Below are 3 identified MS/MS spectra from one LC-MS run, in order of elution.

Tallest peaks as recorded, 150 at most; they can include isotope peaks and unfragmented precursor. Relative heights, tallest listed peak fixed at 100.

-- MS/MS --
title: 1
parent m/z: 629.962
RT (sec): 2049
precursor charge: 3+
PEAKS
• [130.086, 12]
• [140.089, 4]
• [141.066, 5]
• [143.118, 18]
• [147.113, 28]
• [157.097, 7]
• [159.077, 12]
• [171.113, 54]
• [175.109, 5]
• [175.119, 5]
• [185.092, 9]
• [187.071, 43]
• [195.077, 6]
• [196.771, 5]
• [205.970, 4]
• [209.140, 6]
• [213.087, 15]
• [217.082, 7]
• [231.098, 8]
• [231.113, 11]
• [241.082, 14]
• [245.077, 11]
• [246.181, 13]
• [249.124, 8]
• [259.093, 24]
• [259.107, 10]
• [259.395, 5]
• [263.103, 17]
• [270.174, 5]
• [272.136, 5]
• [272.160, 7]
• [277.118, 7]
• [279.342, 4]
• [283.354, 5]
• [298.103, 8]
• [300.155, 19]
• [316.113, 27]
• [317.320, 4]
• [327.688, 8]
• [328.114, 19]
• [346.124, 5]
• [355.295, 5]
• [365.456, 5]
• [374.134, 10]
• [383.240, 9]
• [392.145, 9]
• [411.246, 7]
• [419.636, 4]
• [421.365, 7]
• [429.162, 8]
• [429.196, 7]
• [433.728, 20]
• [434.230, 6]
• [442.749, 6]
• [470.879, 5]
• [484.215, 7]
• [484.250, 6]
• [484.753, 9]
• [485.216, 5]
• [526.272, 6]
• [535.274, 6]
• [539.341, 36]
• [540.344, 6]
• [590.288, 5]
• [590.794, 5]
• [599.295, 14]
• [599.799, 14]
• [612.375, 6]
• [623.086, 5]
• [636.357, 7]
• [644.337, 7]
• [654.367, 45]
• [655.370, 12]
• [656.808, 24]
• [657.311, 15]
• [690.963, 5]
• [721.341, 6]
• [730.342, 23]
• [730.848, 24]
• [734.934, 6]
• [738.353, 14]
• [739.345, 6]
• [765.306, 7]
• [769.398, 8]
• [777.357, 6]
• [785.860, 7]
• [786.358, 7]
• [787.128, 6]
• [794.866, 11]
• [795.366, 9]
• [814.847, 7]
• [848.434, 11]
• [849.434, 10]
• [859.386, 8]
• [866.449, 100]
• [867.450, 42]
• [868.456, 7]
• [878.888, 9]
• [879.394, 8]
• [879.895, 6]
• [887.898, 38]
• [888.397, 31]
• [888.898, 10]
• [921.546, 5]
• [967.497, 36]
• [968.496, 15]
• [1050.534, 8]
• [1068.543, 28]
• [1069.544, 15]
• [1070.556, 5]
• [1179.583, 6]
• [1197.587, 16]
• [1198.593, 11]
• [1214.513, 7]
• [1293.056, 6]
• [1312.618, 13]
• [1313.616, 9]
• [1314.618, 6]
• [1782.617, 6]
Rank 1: LGEEFDETTPDDRHVK, confident, 99%
Molecular formula: C80H122N22O31
Annotated peaks: y1-NH3 130.09, a2 143.12, y1 147.11, internal GE-CO 159.08, b2 171.11, internal PD-CO 185.09, internal GE 187.07, internal PD 213.09, internal DE-CO 217.08, internal ET 231.10, internal EE-H2O 241.08, internal DE 245.08, y2 246.18, internal EF-CO 249.12, internal EE 259.09, internal EF-H2O 259.11, internal FD 263.10, y4^2 270.17, internal DR 272.14, a3 272.16, internal EF 277.12, internal GEE-H2O 298.10, b3 300.16, internal GEE 316.11, y5^2 327.69, internal PDD 328.11, internal DET 346.12, internal EFD-H2O 374.13, y3 383.24, internal EFD 392.15, internal TPDD 429.16, b4 429.20, y7^2 433.73, y7^2 iso1 434.23, internal PDDR 484.22, y8^2 484.25, y4 539.34, y4 iso1 540.34, y10-H2O^2 590.29, y10-H2O^2 iso1 590.79, y10^2 599.30, y10^2 iso1 599.80, y5-H2O 636.36, y5 654.37, y5 iso1 655.37, y11^2 656.81, y11^2 iso1 657.31, y12-H2O^2 721.34, y12^2 730.34, y12^2 iso1 730.85, y6 769.40, y13-H2O^2 785.86, y13-H2O^2 iso1 786.36, y13^2 794.87, y13^2 iso1 795.37, y7-H2O 848.43, y7-H2O iso1 849.43, y14^2 859.39, y7 866.45, y7 iso1 867.45, y7 iso2 868.46, y15-H2O^2 878.89, y15-H2O^2 iso1 879.39, y15-H2O^2 iso2 879.90, y15^2 887.90, y15^2 iso1 888.40, y15^2 iso2 888.90, y8 967.50, y8 iso1 968.50, y9-H2O 1050.53, y9 1068.54, y9 iso1 1069.54, y9 iso2 1070.56, y10-H2O 1179.58, y10 1197.59, y10 iso1 1198.59, y11 1312.62, y11 iso1 1313.62, y11 iso2 1314.62

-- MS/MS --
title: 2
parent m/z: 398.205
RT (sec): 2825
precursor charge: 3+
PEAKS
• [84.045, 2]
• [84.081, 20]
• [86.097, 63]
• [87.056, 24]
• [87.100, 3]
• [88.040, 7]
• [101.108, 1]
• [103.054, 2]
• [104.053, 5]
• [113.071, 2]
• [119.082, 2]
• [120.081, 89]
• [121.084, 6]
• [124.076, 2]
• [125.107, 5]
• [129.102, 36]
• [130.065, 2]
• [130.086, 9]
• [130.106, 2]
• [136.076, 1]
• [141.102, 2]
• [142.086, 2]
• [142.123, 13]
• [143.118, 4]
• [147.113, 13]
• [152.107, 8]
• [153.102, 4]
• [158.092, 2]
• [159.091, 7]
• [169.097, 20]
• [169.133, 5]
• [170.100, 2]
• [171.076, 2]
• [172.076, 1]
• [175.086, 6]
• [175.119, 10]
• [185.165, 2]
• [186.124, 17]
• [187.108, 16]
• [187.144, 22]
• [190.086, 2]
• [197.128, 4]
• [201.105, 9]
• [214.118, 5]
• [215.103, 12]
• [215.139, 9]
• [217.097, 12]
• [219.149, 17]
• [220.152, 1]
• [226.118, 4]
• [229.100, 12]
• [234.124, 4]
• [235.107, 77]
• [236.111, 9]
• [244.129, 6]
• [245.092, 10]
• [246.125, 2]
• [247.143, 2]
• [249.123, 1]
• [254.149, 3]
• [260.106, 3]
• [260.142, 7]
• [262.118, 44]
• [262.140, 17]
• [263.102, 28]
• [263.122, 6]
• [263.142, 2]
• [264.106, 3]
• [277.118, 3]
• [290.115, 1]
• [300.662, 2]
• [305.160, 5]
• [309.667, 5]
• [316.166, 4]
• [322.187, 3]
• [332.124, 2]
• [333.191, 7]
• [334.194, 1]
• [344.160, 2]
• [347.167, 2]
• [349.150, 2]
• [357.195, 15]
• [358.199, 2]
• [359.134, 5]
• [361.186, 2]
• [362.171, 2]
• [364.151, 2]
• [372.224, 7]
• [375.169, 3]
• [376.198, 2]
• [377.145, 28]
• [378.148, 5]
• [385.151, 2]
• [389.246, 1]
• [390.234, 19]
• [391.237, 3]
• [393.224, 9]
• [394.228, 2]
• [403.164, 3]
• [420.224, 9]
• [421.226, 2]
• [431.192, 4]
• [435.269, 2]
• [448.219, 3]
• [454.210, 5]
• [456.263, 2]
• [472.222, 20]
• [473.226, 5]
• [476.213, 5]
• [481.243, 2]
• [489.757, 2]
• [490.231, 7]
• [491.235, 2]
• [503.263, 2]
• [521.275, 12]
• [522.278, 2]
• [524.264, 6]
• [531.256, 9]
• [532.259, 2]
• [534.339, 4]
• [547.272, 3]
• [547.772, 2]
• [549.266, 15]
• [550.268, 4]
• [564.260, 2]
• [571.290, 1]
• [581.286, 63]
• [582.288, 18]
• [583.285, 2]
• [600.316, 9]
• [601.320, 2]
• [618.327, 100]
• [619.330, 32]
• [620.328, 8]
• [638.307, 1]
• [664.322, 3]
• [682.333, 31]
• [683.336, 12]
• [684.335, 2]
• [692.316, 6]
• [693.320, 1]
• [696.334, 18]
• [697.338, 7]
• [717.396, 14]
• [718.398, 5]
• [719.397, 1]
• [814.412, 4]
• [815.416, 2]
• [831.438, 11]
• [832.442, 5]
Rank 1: VDFNVPMKDK, confident, 99%
Molecular formula: C53H85N13O16S
Annotated peaks: immonium K-NH3 84.08, immonium N 87.06, immonium D 88.04, immonium K 101.11, immonium M 104.05, immonium F 120.08, immonium F iso1 121.08, y1-H2O 129.10, y1-NH3 130.09, y1-H2O iso1 130.11, y1 147.11, a2 187.11, b2 215.10, y2-H2O 244.13, y2 262.14, y2 iso1 263.14, y5-H2O^2 300.66, y5^2 309.67, b3-H2O 344.16, internal PMK 357.20, internal PMK iso1 358.20, internal FNV 361.19, b3 362.17, y3-H2O 372.22, internal MKD 375.17, internal DFN 377.15, internal DFN iso1 378.15, y3 390.23, y3 iso1 391.24, a4 448.22, internal VPMK 456.26, internal PMKD 472.22, internal PMKD iso1 473.23, b4 476.21, y8-NH3^2 481.24, y8^2 489.76, y4-H2O 503.26, y4 521.28, y4 iso1 522.28, y9^2 547.27, y9^2 iso1 547.77, y5-H2O 600.32, y5-H2O iso1 601.32, y5 618.33, y5 iso1 619.33, y5 iso2 620.33, y6 717.40, y6 iso1 718.40, y6 iso2 719.40, y7-NH3 814.41, y7-NH3 iso1 815.42, y7 831.44, y7 iso1 832.44

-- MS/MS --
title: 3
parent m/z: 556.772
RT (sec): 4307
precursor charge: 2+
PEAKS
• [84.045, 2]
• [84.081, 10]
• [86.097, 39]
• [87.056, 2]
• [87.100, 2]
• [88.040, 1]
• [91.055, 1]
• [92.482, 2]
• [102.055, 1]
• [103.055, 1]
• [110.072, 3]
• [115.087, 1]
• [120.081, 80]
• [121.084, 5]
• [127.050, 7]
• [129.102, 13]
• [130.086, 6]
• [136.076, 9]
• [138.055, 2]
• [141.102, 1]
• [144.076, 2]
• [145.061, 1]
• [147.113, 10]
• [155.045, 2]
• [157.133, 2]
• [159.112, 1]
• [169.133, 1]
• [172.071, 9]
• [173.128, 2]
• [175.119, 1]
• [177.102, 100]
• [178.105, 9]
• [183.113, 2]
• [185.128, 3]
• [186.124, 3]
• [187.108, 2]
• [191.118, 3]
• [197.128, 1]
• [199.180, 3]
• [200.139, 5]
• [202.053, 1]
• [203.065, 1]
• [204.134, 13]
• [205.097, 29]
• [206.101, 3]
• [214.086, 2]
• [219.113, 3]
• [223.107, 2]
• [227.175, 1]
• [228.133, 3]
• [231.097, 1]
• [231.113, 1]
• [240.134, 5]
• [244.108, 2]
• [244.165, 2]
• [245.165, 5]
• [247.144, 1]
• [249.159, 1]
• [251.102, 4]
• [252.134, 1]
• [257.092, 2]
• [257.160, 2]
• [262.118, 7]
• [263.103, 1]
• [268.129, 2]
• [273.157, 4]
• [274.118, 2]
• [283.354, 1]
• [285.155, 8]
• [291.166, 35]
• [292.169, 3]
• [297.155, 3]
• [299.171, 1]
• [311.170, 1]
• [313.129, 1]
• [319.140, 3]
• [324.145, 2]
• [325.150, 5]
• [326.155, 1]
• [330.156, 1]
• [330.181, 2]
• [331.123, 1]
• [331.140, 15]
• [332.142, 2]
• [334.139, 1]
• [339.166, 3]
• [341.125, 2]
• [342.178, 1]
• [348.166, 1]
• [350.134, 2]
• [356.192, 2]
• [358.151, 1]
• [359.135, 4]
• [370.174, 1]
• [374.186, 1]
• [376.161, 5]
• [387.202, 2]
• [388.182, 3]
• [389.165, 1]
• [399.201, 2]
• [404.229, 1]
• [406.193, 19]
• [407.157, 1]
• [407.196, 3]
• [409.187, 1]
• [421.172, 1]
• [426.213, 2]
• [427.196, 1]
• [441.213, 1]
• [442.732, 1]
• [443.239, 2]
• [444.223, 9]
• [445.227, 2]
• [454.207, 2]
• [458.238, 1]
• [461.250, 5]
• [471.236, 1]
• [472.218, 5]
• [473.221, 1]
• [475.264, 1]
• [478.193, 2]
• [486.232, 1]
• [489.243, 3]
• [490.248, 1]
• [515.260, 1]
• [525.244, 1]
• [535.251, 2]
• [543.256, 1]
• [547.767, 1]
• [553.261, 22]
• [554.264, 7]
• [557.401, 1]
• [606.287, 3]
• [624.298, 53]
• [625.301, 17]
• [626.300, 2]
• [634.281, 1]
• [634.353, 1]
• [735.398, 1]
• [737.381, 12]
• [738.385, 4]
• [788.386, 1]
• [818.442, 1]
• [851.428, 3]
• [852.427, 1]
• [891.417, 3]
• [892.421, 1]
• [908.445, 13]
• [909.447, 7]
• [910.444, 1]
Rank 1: GFGNIAFDSGK, confident, 99%
Molecular formula: C50H73N13O16
Annotated peaks: immonium K-NH3 84.08, immonium L/I 86.10, immonium N 87.06, immonium L/I iso1 87.10, immonium D 88.04, immonium F 120.08, immonium F iso1 121.08, internal SG-H2O 127.05, y1-H2O 129.10, y1-NH3 130.09, internal GN-CO 144.08, internal SG 145.06, y1 147.11, internal IA-CO 157.13, internal GN 172.07, a2 177.10, a2 iso1 178.11, internal IA 185.13, y2-H2O 186.12, y2-NH3 187.11, internal AF-CO 191.12, internal NI-CO 200.14, internal DS 203.07, y2 204.13, b2 205.10, b2 iso1 206.10, internal AF 219.11, internal NI 228.13, b3-H2O 244.11, b3 262.12, internal FD 263.10, y5-H2O^2 268.13, y3-H2O 273.16, internal GNI 285.16, y3 291.17, y3 iso1 292.17, internal NIA 299.17, internal FGN 319.14, internal AFD 334.14, a4 348.17, internal FDS 350.13, internal GNIA 356.19, b4-H2O 358.15, b4-NH3 359.14, b4 376.16, y4-H2O 388.18, y4-NH3 389.17, y4 406.19, internal FDSG 407.16, y4 iso1 407.20, internal AFDS 421.17, y8^2 426.21, a5 461.25, b5-H2O 471.24, b5-NH3 472.22, b5-NH3 iso1 473.22, b5 489.24, b5 iso1 490.25, y5-H2O 535.25, b6-NH3 543.26, parent-H2O^2 547.77, y5 553.26, y5 iso1 554.26, y6-H2O 606.29, y6 624.30, y6 iso1 625.30, y6 iso2 626.30, y7 737.38, y7 iso1 738.39, y8 851.43, y8 iso1 852.43, y9-NH3 891.42, y9-NH3 iso1 892.42, y9 908.45, y9 iso1 909.45, y9 iso2 910.44

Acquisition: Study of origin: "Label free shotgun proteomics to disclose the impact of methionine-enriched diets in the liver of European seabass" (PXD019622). Sample source (organism): Dicentrarchus labrax. The sample: material: liver; time: 85 days of feeding. Cleavage enzyme: trypsin. Analysis was carried out on Q Exactive.